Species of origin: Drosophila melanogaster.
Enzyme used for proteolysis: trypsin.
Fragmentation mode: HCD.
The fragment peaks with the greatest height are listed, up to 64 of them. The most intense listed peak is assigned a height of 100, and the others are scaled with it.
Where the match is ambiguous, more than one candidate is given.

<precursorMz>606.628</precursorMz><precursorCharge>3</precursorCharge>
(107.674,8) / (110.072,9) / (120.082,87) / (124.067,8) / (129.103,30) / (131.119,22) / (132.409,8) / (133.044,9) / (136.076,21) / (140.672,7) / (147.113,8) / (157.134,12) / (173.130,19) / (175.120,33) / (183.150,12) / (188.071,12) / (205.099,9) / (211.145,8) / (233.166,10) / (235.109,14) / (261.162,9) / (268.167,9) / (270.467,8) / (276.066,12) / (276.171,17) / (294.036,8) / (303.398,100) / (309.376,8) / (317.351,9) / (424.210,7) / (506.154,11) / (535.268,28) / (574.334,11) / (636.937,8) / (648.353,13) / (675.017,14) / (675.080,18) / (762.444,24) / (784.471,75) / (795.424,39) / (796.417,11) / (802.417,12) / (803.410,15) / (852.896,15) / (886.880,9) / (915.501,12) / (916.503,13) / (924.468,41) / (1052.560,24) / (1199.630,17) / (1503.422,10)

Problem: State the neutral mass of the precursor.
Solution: The value is 1816.862 Da, the product of (m/z − 1.00728) and 3.

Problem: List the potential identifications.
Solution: IC(cam)DTEFKEFLSC(cam)IR
Certainty: almost certain

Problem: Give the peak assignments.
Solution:
175.120: y1 +R
535.268: y4 +SC(cam)I
648.353: y5 +L
795.424: y6 +F
924.468: y7 +E
1052.560: y8 +K
1199.630: y9 +F
852.896: y13 2+
506.154: internal C(cam)DTE
120.082: imm F
133.044: imm C(cam)